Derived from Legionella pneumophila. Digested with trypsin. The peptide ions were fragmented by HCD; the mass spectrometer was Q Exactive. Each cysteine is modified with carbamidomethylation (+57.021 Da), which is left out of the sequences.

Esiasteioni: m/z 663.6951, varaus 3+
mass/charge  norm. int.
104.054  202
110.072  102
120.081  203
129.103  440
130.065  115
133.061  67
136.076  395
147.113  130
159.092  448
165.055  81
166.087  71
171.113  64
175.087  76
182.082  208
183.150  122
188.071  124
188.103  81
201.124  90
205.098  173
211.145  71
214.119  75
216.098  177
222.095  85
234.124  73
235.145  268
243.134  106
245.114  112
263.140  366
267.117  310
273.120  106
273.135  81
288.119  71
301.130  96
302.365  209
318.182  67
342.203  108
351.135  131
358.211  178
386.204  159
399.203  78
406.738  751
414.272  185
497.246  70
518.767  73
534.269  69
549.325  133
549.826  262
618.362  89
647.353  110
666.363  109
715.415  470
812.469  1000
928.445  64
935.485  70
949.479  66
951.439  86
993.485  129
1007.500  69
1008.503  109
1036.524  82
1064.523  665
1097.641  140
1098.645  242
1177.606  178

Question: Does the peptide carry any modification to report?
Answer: No modification to report.

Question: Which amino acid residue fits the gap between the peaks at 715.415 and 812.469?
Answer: Taking the difference yields 97.054, in agreement with proline (P), residue mass 97.053.

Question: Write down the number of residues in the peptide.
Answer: Residue count: 20.

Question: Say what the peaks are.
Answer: 147.11 y1; 414.27 y4; 618.36 y6; 715.42 y7; 358.21 y7 2+; 812.47 y8; 406.74 y8 2+; 171.11 b2; 534.27 b5; 647.35 b6; 993.49 b10; 497.25 b10 2+; 1064.52 b11; 1177.61 b12; 129.10 y1-H2O; 1036.52 a11; 183.15 LP-CO internal; 205.10 GF internal; 211.15 LP internal; 216.10 ASG internal; 399.20 PPGF internal; 104.05 immonium M; 110.07 immonium H; 120.08 immonium F

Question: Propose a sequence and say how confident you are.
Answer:
#1 IGPEHIMASGALPPGFPAVK | very strong, 99%

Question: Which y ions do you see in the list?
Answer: y1, y4, y6, y7 and y8.

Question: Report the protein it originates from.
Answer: Uncharacterized protein (C3928_11800, A0A2S6EX27), residues 186 to 205; number of other genes with the same peptide: 5.

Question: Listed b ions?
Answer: b2, b5, b6, b10, b11 and b12.